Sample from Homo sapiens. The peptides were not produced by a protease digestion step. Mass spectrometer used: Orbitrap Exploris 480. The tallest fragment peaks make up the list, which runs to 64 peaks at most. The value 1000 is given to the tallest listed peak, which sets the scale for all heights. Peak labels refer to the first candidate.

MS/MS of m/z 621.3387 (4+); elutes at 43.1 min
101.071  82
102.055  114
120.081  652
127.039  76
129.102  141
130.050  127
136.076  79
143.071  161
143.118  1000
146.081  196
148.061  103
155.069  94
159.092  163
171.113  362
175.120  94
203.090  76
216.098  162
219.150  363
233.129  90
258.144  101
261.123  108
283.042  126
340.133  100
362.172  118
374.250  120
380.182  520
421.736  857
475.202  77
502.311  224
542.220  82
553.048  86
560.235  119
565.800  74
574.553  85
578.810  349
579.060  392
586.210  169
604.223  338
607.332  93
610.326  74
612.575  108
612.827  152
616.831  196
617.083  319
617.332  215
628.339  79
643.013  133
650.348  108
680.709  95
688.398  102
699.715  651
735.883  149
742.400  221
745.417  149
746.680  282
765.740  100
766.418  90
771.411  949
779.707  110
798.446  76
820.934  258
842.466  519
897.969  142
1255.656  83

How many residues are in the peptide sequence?
Its length is 23 residues.

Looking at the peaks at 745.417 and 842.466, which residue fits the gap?
With a residue mass of 97.053, proline (P) matches the gap of 97.049.

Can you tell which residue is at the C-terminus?
Arginine (R)

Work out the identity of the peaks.
* 175.120 = y1
* 374.250 = y3
* 502.311 = y4
* 688.398 = y5
* 745.417 = y6
* 842.466 = y7
* 421.736 = y7²⁺
* 650.348 = y12²⁺
* 643.013 = y17³⁺
* 680.709 = y18³⁺
* 699.715 = y19³⁺
* 742.400 = y20³⁺
* 771.411 = y21³⁺
* 578.810 = y21⁴⁺
* 171.113 = b2
* 258.144 = b3
* 820.934 = b16²⁺
* 897.969 = b18²⁺
* 612.827 = y11-H2O²⁺
* 143.118 = a2
* 616.831 = prec-H2O⁴⁺
* 617.083 = prec-NH3⁴⁺
* 216.098 = internal SQ
* 101.071 = immonium Q
* 102.055 = immonium E
* 159.092 = immonium W
* 579.060 = y21⁴⁺ isotope
* 617.332 = prec-NH3⁴⁺ isotope

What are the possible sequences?
GLSQGLVDREKGLSAEPGWQAKR (confidence 99%)